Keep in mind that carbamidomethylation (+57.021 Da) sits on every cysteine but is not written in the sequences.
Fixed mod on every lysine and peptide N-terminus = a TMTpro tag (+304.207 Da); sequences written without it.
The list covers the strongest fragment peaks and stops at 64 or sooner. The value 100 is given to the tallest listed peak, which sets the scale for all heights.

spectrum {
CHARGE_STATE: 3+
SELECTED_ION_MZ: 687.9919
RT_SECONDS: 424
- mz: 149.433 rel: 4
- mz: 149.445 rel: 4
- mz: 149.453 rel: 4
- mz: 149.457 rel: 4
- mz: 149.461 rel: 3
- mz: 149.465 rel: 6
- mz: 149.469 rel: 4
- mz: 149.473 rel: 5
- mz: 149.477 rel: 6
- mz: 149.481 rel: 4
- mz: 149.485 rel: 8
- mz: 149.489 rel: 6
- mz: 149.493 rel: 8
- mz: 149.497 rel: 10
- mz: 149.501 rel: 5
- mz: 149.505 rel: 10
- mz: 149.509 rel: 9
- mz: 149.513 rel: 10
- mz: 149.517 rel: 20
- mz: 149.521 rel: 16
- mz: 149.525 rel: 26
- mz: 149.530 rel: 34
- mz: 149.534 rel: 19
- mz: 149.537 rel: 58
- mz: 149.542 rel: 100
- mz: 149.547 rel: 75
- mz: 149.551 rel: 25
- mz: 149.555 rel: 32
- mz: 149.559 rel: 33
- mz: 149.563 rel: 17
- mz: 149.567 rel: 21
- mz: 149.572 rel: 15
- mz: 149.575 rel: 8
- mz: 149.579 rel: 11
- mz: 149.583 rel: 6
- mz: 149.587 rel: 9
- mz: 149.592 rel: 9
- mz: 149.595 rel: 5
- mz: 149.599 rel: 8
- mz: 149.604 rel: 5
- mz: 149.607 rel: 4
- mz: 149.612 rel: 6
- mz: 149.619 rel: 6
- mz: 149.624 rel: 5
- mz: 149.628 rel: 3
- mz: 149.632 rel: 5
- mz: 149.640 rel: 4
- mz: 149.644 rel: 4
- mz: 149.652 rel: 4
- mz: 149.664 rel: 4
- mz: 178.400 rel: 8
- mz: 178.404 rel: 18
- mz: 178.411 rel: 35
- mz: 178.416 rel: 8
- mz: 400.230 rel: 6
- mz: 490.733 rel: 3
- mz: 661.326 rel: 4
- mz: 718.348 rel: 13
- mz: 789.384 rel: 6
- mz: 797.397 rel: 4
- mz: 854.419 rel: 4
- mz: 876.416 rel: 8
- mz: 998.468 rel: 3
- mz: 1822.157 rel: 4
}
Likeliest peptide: SSSSGSGSGSTSAGSSSPGAR, probability 0.90
PTMs: only the fixed ones | Precursor error: +0.4 ppm | Cleavages seen: 8 of 20 | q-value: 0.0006 | Source protein: Aspartyl/asparaginyl beta-hydroxylase (ASPH, Q12797) | Residues: 13-33 | Precursor neutral mass: 2060.954 Da | Termini: one end was not made by the enzyme | Order taken from the database: S1-S6, S8-G9, S10-T11, P18-R21
Peaks accounted for: y4 400.230, y7 661.326, y8 718.348, y9 789.384, b6 797.397, b7 854.419, y10 876.416, b9 998.468

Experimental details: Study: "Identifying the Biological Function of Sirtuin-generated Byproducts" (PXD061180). Source species: Homo sapiens. The sample: strain: HCT116; material: cell lysate; extract: soluble fraction after 48-58 °C heat gradient; multiplexed treatments: water control, O-acetyl-ADP-ribose, ADP-ribose, nicotinamide, NAD, AMP (1 mM each). Proteins were subjected to digestion with trypsin. The spectra come from Orbitrap Fusion Lumos, and fragmentation was by HCD.